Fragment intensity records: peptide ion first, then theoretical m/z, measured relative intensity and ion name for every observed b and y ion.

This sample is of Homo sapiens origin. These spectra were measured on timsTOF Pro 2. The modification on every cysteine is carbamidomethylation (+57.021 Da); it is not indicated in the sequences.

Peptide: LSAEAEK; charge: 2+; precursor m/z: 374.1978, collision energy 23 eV
mz 276.155 intensity 0.24 y2 / mz 347.193 intensity 0.23 y3 / mz 476.235 intensity 0.20 y4 / mz 547.272 intensity 0.36 y5 / mz 634.304 intensity 1.00 y6

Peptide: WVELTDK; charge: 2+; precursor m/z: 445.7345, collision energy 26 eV
mz 262.140 intensity 0.13 y2 / mz 286.155 intensity 0.13 b2 / mz 363.187 intensity 0.33 y3 / mz 415.198 intensity 0.19 b3 / mz 476.271 intensity 0.33 y4 / mz 605.314 intensity 1.00 y5 / mz 629.329 intensity 0.18 b5 / mz 704.383 intensity 0.55 y6 / mz 744.356 intensity 0.10 b6

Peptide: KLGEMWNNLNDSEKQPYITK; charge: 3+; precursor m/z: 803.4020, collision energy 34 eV
mz 361.245 intensity 0.34 y3 / mz 428.250 intensity 0.33 b4 / mz 524.308 intensity 0.07 y4 / mz 543.774 intensity 0.61 b9^2+ / mz 547.298 intensity 0.48 y9^2+ / mz 559.291 intensity 0.44 b5 / mz 621.361 intensity 0.17 y5 / mz 661.833 intensity 0.37 y11^2+ / mz 745.370 intensity 0.28 b6 / mz 749.419 intensity 0.19 y6 /
mz 775.396 intensity 0.52 y13^2+ / mz 830.393 intensity 0.35 b14^2+ / mz 832.418 intensity 1.00 y14^2+ / mz 877.514 intensity 0.29 y7 / mz 894.423 intensity 0.61 b15^2+ / mz 925.458 intensity 0.31 y15^2+ / mz 973.456 intensity 0.28 b8 / mz 990.978 intensity 0.31 y16^2+ / mz 1006.557 intensity 0.21 y8 / mz 1055.499 intensity 0.39 y17^2+ /
mz 1081.023 intensity 0.23 b18^2+ / mz 1084.010 intensity 0.29 y18^2+ / mz 1093.589 intensity 0.14 y9 / mz 1131.547 intensity 0.52 b19^2+ / mz 1140.552 intensity 0.41 y19^2+ / mz 1208.616 intensity 0.35 y10 / mz 1315.610 intensity 0.27 b11 / mz 1322.659 intensity 0.34 y11

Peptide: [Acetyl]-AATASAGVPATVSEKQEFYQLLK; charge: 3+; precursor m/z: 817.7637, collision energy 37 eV
mz 286.140 intensity 0.65 b3 / mz 357.177 intensity 0.47 b4 / mz 406.239 intensity 0.49 y6^2+ / mz 444.209 intensity 0.89 b5 / mz 515.246 intensity 0.48 b6 / mz 572.267 intensity 0.47 b7 / mz 671.336 intensity 0.43 b8 / mz 692.359 intensity 0.27 b15^2+ / mz 756.409 intensity 0.46 y12^2+ / mz 768.389 intensity 0.99 b9 /
mz 842.451 intensity 0.08 y14^2+ / mz 890.978 intensity 1.00 y15^2+ / mz 940.512 intensity 0.19 y16^2+ / mz 940.514 intensity 0.46 y7 / mz 969.023 intensity 0.59 y17^2+ / mz 1004.541 intensity 0.85 y18^2+ / mz 1048.057 intensity 0.83 y19^2+ / mz 1068.572 intensity 0.33 y8 / mz 1083.576 intensity 0.69 y20^2+ / mz 1096.547 intensity 0.47 b21^2+ /
mz 1126.574 intensity 0.25 b13 / mz 1134.099 intensity 0.54 y21^2+ / mz 1153.089 intensity 0.51 b22^2+ / mz 1169.618 intensity 0.32 y22^2+ / mz 1196.667 intensity 0.22 y9 / mz 1255.616 intensity 0.31 b14

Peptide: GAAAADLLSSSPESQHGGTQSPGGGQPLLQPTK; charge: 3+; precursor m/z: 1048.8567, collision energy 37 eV
mz 345.213 intensity 0.56 y3 / mz 457.204 intensity 0.49 b6 / mz 473.272 intensity 0.76 y4 / mz 570.288 intensity 0.51 b7 / mz 586.356 intensity 0.60 y5 / mz 596.838 intensity 0.73 y12^2+ / mz 683.372 intensity 0.63 b8 / mz 770.404 intensity 0.46 b9 / mz 796.493 intensity 0.23 y7 / mz 857.436 intensity 0.61 b10 /
mz 880.458 intensity 0.24 y18^2+ / mz 924.551 intensity 0.52 y8 / mz 933.435 intensity 0.38 b20^2+ / mz 944.468 intensity 0.26 b11 / mz 944.487 intensity 0.50 y19^2+ / mz 976.951 intensity 0.54 b21^2+ / mz 981.573 intensity 0.27 y9 / mz 988.003 intensity 0.33 y20^2+ / mz 1052.525 intensity 0.22 y21^2+ / mz 1101.051 intensity 0.20 y22^2+ /
mz 1144.567 intensity 1.00 y23^2+ / mz 1170.564 intensity 0.34 b13 / mz 1175.039 intensity 0.51 b26^2+ / mz 1188.083 intensity 0.74 y24^2+ / mz 1192.668 intensity 0.33 y12 / mz 1231.599 intensity 0.89 y25^2+ / mz 1279.700 intensity 0.16 y13 / mz 1288.141 intensity 0.18 y26^2+ / mz 1336.649 intensity 0.48 b29^2+ / mz 1344.683 intensity 0.41 y27^2+ /
mz 1400.678 intensity 0.41 b30^2+ / mz 1402.197 intensity 0.52 y28^2+ / mz 1437.715 intensity 0.39 y29^2+ / mz 1449.205 intensity 0.70 b31^2+

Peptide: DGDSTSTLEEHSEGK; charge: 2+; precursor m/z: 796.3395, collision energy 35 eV
mz 557.268 intensity 0.12 y5 / mz 686.310 intensity 0.27 y6 / mz 815.353 intensity 1.00 y7 / mz 928.437 intensity 0.12 y8 / mz 1029.485 intensity 0.48 y9 / mz 1116.517 intensity 0.56 y10 / mz 1172.470 intensity 0.55 b11 / mz 1217.564 intensity 0.12 y11 / mz 1388.545 intensity 0.13 b13

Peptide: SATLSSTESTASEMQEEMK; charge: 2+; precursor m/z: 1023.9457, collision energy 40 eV
mz 260.124 intensity 0.55 b3 / mz 278.153 intensity 0.80 y2 / mz 407.196 intensity 0.99 y3 / mz 460.240 intensity 0.81 b5 / mz 536.238 intensity 1.00 y4 / mz 547.272 intensity 0.48 b6 / mz 648.320 intensity 0.54 b7 / mz 664.297 intensity 0.61 y5 / mz 777.362 intensity 0.69 b8 / mz 864.395 intensity 0.62 b9 /
mz 924.380 intensity 0.32 y7 / mz 965.442 intensity 0.46 b10 / mz 1011.412 intensity 1.00 y8 / mz 1036.479 intensity 0.67 b11 / mz 1082.449 intensity 0.61 y9 / mz 1123.511 intensity 0.27 b12 / mz 1183.497 intensity 0.54 y10 / mz 1270.529 intensity 0.44 y11 / mz 1383.594 intensity 0.61 b14 / mz 1500.619 intensity 0.50 y13 /
mz 1674.683 intensity 0.31 y15

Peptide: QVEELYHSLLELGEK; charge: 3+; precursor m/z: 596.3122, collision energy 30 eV
mz 357.177 intensity 0.43 b3 / mz 446.261 intensity 0.44 y4 / mz 450.217 intensity 0.32 b7^2+ / mz 486.219 intensity 0.18 b4 / mz 513.285 intensity 0.29 y9^2+ / mz 575.304 intensity 0.27 y5 / mz 594.817 intensity 0.29 y10^2+ / mz 651.359 intensity 0.33 y11^2+ / mz 688.388 intensity 0.25 y6 / mz 715.880 intensity 1.00 y12^2+ /
mz 756.391 intensity 0.49 b13^2+ / mz 762.367 intensity 0.15 b6 / mz 780.401 intensity 0.69 y13^2+ / mz 801.472 intensity 0.23 y7 / mz 820.912 intensity 0.36 b14^2+ / mz 829.935 intensity 0.45 y14^2+ / mz 888.504 intensity 0.33 y8 / mz 1025.563 intensity 0.47 y9 / mz 1188.626 intensity 0.12 y10

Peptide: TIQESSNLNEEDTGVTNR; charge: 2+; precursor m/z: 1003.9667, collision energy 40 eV
mz 289.162 intensity 1.00 y2 / mz 343.198 intensity 0.58 b3 / mz 390.210 intensity 0.24 y3 / mz 472.240 intensity 0.73 b4 / mz 489.278 intensity 0.65 y4 / mz 546.299 intensity 0.78 y5 / mz 559.272 intensity 0.65 b5 / mz 646.304 intensity 0.87 b6 / mz 647.347 intensity 0.28 y6 / mz 760.347 intensity 0.55 b7 /
mz 762.374 intensity 0.40 y7 / mz 873.431 intensity 0.52 b8 / mz 891.417 intensity 0.75 y8 / mz 987.474 intensity 0.26 b9 / mz 1020.459 intensity 0.38 y9 / mz 1116.517 intensity 0.63 b10 / mz 1134.502 intensity 0.43 y10 / mz 1245.559 intensity 0.27 b11 / mz 1247.586 intensity 0.12 y11 / mz 1360.586 intensity 0.46 b12 /
mz 1361.629 intensity 0.61 y12 / mz 1448.661 intensity 0.12 y13 / mz 1461.634 intensity 0.61 b13 / mz 1535.693 intensity 0.25 y14 / mz 1617.724 intensity 0.52 b15

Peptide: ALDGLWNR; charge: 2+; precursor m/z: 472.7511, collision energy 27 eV
mz 300.155 intensity 0.22 b3 / mz 357.177 intensity 0.16 b4 / mz 470.261 intensity 0.18 b5 / mz 475.241 intensity 0.25 y3 / mz 588.325 intensity 0.26 y4 / mz 645.347 intensity 0.73 y5 / mz 656.340 intensity 0.16 b6 / mz 760.374 intensity 1.00 y6 / mz 770.383 intensity 0.06 b7 / mz 873.458 intensity 0.10 y7

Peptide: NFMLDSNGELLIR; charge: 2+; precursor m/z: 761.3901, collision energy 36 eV
mz 262.119 intensity 0.38 b2 / mz 288.203 intensity 0.18 y2 / mz 393.159 intensity 1.00 b3 / mz 401.287 intensity 0.19 y3 / mz 506.243 intensity 0.24 b4 / mz 514.371 intensity 0.45 y4 / mz 621.270 intensity 0.15 b5 / mz 643.414 intensity 0.32 y5 / mz 700.435 intensity 0.26 y6 / mz 708.302 intensity 0.13 b6 /
mz 814.478 intensity 0.38 y7 / mz 822.345 intensity 0.11 b7 / mz 879.367 intensity 0.17 b8 / mz 901.510 intensity 0.33 y8 / mz 1008.409 intensity 0.10 b9 / mz 1016.537 intensity 0.78 y9 / mz 1129.621 intensity 0.49 y10 / mz 1234.577 intensity 0.06 b11 / mz 1260.662 intensity 0.14 y11 / mz 1347.661 intensity 0.03 b12

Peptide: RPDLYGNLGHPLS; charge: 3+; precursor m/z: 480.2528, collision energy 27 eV
mz 316.187 intensity 0.44 y3 / mz 369.188 intensity 0.45 b3 / mz 369.201 intensity 1.00 y7^2+ / mz 479.243 intensity 0.46 y9^2+ / mz 482.272 intensity 0.74 b4 / mz 510.267 intensity 0.37 y5 / mz 623.351 intensity 0.52 y6 / mz 645.336 intensity 0.39 b5 / mz 702.357 intensity 0.58 b6 / mz 737.394 intensity 0.37 y7 /
mz 794.416 intensity 0.55 y8 / mz 816.400 intensity 0.41 b7 / mz 1123.564 intensity 0.30 b10